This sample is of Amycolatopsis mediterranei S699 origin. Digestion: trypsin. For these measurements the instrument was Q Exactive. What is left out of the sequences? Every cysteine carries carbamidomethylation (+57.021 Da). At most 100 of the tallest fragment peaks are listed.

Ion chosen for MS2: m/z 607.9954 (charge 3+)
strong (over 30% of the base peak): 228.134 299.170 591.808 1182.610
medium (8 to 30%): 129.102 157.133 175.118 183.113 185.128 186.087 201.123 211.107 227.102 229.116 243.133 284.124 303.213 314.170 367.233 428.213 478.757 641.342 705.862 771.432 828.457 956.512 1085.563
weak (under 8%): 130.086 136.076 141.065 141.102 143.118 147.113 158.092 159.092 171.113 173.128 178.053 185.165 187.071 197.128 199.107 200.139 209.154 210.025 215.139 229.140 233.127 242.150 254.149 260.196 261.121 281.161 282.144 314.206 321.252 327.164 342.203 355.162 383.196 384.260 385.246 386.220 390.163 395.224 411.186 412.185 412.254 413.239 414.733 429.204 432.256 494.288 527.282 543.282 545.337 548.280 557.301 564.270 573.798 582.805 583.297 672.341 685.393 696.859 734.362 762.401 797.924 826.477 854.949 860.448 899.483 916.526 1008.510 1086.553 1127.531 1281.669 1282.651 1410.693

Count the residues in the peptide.
Its length is 17 residues.

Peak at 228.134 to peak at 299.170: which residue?
The spacing comes out at 71.036. That corresponds to alanine (A), residue mass 71.037.

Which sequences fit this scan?
INAIEVPEGAGPELEKR
Assignment confidence: 99%
Next best: n/a

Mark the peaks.
157.133 -> int AI-CO, 158.092 -> y1-NH3, 175.118 -> y1, 185.128 -> int AI, 186.087 -> int NA, 187.071 -> int EG, 197.128 -> int VP, 199.107 -> int PE-CO, 200.139 -> a2, 201.123 -> int EV-CO, 211.107 -> b2-NH3, 215.139 -> int IE-CO, 227.102 -> int PE, 228.134 -> b2, 229.116 -> int EV, 243.133 -> int IE, 281.161 -> b3-H2O, 282.144 -> b3-NH3, 284.124 -> int PEG, 299.170 -> b3, 303.213 -> y2, 314.170 -> int AIE, 342.203 -> int IEV, 355.162 -> int PEGA, 384.260 -> a4, 386.220 -> y6++, 395.224 -> b4-NH3, 412.185 -> int PEGAG, 412.254 -> b4, 413.239 -> int AIEV, 414.733 -> y7++, 428.213 -> int NAIE, 432.256 -> y3, 478.757 -> y9++, 543.282 -> y10++, 545.337 -> y4, 582.805 -> y11-H2O++, 583.297 -> y11-NH3++, 591.808 -> y11++, 641.342 -> y12++, 696.859 -> y13-H2O++, 705.862 -> y13++, 762.401 -> y14++, 771.432 -> y6, 797.924 -> y15++, 828.457 -> y7, 854.949 -> y16++, 899.483 -> y8, 956.512 -> y9, 1085.563 -> y10, 1182.610 -> y11, 1281.669 -> y12

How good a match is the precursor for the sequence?
Error in ppm: +0.6 (calculated m/z 607.9950).

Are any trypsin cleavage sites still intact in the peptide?
Missed cleavages: 1; C-terminal to K16.

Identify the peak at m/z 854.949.
The peak at m/z 854.949 belongs to y16++, i.e. the last 16 residues (NAIEVPEGAGPELEKR), charge 2+.

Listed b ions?
b2, b3 and b4.